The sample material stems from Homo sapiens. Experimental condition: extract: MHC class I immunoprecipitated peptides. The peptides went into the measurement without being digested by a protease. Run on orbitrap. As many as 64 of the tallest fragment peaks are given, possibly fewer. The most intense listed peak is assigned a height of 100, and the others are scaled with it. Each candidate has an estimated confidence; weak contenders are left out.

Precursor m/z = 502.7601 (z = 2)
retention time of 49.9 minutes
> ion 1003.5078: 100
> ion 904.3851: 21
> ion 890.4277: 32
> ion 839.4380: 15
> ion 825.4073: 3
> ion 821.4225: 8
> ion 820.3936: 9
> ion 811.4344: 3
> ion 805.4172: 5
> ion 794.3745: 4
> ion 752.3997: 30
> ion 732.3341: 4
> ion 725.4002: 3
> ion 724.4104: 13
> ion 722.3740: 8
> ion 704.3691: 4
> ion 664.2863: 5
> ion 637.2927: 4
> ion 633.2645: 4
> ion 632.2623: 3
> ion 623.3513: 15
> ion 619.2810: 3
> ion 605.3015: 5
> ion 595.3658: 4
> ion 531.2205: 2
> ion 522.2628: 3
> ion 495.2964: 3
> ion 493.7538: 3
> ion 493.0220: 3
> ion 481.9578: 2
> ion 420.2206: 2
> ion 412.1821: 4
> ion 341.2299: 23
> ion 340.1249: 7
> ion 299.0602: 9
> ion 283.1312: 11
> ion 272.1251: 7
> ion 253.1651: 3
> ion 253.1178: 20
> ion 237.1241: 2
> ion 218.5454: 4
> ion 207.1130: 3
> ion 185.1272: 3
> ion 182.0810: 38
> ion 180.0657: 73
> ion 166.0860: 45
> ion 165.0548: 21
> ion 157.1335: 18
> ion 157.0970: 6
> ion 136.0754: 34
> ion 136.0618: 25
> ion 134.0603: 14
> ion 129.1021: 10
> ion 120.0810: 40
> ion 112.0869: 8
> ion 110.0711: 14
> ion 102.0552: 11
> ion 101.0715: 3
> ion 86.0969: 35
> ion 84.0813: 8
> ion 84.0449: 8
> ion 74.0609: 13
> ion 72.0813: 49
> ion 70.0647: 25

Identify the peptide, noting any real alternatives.
ALRPGQESF, very high

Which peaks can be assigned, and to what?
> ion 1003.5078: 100 [?]
> ion 904.3851: 21 [?]
> ion 890.4277: 32 [?]
> ion 839.4380: 15 [b8]
> ion 825.4073: 3 [?]
> ion 821.4225: 8 [b8-H2O]
> ion 820.3936: 9 [y7]
> ion 811.4344: 3 [a8]
> ion 805.4172: 5 [?]
> ion 794.3745: 4 [?]
> ion 752.3997: 30 [b7]
> ion 732.3341: 4 [?]
> ion 725.4002: 3 [?]
> ion 724.4104: 13 [a7]
> ion 722.3740: 8 [?]
> ion 704.3691: 4 [?]
> ion 664.2863: 5 [y6]
> ion 637.2927: 4 [?]
> ion 633.2645: 4 [?]
> ion 632.2623: 3 [?]
> ion 623.3513: 15 [b6]
> ion 619.2810: 3 [?]
> ion 605.3015: 5 [?]
> ion 595.3658: 4 [a6]
> ion 531.2205: 2 [?]
> ion 522.2628: 3 [?]
> ion 495.2964: 3 [b5]
> ion 493.7538: 3 [parent-H2O^2]
> ion 493.0220: 3 [?]
> ion 481.9578: 2 [?]
> ion 420.2206: 2 [b8^2]
> ion 412.1821: 4 [int(PGQE)]
> ion 341.2299: 23 [b3]
> ion 340.1249: 7 [?]
> ion 299.0602: 9 [?]
> ion 283.1312: 11 [?]
> ion 272.1251: 7 [?]
> ion 253.1651: 3 [?]
> ion 253.1178: 20 [y2]
> ion 237.1241: 2 [?]
> ion 218.5454: 4 [?]
> ion 207.1130: 3 [?]
> ion 185.1272: 3 [b2]
> ion 182.0810: 38 [?]
> ion 180.0657: 73 [?]
> ion 166.0860: 45 [y1]
> ion 165.0548: 21 [?]
> ion 157.1335: 18 [a2]
> ion 157.0970: 6 [?]
> ion 136.0754: 34 [?]
> ion 136.0618: 25 [?]
> ion 134.0603: 14 [?]
> ion 129.1021: 10 [?]
> ion 120.0810: 40 [immonium F]
> ion 112.0869: 8 [immonium R-NH3]
> ion 110.0711: 14 [?]
> ion 102.0552: 11 [immonium E]
> ion 101.0715: 3 [immonium Q]
> ion 86.0969: 35 [immonium L/I]
> ion 84.0813: 8 [?]
> ion 84.0449: 8 [immonium E-H2O]
> ion 74.0609: 13 [?]
> ion 72.0813: 49 [?]
> ion 70.0647: 25 [immonium P]

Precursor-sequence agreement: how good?
Calculated m/z: 502.7616; error: -3.0 ppm.